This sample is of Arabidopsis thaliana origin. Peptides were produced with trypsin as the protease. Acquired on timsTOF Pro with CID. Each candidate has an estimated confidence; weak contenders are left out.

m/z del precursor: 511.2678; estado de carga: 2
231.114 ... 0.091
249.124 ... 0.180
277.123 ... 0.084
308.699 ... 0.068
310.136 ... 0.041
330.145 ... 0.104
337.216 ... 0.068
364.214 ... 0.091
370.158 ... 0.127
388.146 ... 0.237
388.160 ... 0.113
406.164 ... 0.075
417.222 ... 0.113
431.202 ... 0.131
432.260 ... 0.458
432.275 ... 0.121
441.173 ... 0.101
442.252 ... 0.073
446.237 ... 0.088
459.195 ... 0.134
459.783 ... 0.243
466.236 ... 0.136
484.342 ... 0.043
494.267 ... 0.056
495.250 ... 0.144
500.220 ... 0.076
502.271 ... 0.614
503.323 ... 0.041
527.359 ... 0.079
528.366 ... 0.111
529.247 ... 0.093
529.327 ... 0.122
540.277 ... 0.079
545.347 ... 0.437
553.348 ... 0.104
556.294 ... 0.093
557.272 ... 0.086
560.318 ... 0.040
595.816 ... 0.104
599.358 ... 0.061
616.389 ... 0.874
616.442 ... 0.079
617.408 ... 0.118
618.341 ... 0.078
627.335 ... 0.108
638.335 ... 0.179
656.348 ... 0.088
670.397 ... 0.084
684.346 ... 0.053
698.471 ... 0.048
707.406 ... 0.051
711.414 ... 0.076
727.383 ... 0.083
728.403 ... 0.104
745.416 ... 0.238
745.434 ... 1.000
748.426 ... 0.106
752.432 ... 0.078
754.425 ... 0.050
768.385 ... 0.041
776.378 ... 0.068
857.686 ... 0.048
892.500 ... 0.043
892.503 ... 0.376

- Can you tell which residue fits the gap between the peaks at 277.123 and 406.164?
  A residue mass of 129.043, that of glutamate (E), matches the observed gap of 129.041.

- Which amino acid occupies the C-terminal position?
  R = arginine.

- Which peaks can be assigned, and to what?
  y5 = 616.39, parent-H2O++ = 502.27, y3 = 432.26, y4 = 545.35, y6 = 745.42, b3-H2O = 388.15, a2 = 249.12, b4-H2O = 459.20, y6-NH3 = 728.40, y6-H2O++ = 364.21, b2 = 277.12, b3 = 406.16, y5++ = 308.70, y5-NH3 = 599.36, y7 = 892.50

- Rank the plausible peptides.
  1. EFEALKER [high]

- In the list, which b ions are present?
  b2 and b3.

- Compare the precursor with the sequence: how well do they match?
  The error is -2.9 ppm, given a calculated m/z of 511.2693.

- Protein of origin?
  GCN5-related N-acetyltransferase 7, chloroplastic (GNAT7, Q94AC8), residues 101 to 108; number of other genes with the same peptide: 2.

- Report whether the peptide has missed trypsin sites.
  Number missed: 1, directly after K6.